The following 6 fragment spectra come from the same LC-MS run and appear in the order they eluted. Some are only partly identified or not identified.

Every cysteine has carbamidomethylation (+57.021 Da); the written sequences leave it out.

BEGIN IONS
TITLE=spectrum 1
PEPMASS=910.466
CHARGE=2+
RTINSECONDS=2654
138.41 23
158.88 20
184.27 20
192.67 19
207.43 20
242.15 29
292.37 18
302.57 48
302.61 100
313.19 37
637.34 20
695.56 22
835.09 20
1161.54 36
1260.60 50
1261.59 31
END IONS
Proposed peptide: LQAFVVEQEKDDLER at M+1 (0.90)
Peak annotations:
  242.15 b2
  313.19 b3
  1161.54 y9
  1260.60 y10

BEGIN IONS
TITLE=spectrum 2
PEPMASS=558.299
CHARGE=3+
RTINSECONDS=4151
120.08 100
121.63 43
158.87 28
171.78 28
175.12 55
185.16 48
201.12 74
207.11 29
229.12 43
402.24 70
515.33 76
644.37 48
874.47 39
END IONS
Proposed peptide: VLDLEVEETELVQR at M+1 (0.90)
Peak annotations:
  175.12 y1
  185.16 a2
  201.12 internal LD-CO
  229.12 internal LD
  402.24 y3
  515.33 y4
  644.37 y5
  874.47 y7

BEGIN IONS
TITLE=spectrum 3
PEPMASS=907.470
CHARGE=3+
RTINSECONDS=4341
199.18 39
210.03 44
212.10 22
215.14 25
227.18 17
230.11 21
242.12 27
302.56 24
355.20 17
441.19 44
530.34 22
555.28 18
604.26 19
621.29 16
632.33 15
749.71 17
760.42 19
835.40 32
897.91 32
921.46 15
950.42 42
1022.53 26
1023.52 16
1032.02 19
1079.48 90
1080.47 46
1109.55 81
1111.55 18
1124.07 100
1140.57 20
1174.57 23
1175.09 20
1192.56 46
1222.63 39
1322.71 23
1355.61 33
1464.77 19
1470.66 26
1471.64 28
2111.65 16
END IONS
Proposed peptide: LIEN[Deamidated]AEKINDWAVISTEFDKLNR at M+1 (0.20) or LIENAEKINDWAVISTEFDKLNR at M+2 (0.20) or LIENAEKIN[Deamidated]DWAVISTEFDKLNR at M+1 (0.15)
Peak annotations, assuming the first:
  199.18 a2
  227.18 b2
  530.34 y4
  555.28 y9++
  1022.53 y8
  1109.55 y9
  1222.63 y10

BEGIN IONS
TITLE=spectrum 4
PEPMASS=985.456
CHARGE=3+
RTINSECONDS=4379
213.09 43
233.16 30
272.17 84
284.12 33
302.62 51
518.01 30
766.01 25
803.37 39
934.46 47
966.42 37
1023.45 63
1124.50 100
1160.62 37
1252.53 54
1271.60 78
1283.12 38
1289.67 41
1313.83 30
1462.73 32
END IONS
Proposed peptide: KLTDIGLGDDQDPDAFQTGYSEWEPR at M+1 (0.60)
Peak annotations:
  213.09 internal DP
  272.17 y2
  284.12 internal PDA
  803.37 y6
  1023.45 y8
  1124.50 y9
  1271.60 b12

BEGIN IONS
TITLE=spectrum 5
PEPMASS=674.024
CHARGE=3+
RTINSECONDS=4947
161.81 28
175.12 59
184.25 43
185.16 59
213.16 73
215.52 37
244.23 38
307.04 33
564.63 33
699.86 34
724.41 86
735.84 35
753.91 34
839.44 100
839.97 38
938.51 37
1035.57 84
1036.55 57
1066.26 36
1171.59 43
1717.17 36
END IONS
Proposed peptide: VLVGSEGNLDPVDGFVVFR at M+1 (0.90)
Peak annotations:
  175.12 y1
  185.16 a2
  213.16 b2
  724.41 y6
  839.44 y7
  938.51 y8
  1035.57 y9

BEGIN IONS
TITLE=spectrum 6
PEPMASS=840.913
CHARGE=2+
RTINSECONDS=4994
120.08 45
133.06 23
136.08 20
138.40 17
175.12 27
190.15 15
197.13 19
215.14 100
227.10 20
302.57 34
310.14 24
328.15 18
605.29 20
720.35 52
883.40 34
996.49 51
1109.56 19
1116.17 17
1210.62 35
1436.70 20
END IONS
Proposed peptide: DQPETILYPDFWR at M+1 (0.99)
Peak annotations:
  120.08 imm F
  136.08 imm Y
  175.12 y1
  197.13 internal TI-H2O
  215.14 internal TI
  227.10 internal PE
  310.14 internal PET-H2O
  328.15 internal PET
  605.29 y4-H2O
  720.35 y5
  883.40 y6
  996.49 y7
  1109.56 y8
  1210.62 y9
  1436.70 y11

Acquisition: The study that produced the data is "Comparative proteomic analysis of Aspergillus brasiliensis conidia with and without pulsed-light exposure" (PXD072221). Source organism: Aspergillus brasiliensis CBS 101740. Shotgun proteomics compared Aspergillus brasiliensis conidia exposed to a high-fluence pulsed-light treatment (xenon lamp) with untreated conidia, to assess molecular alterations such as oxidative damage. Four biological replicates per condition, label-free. The sample: strain: CBS 101740; material: conidia; treatment: untreated control; dose: 0 J/cm2. For digestion, trypsin was used. The mass spectrometer was Q Exactive HF.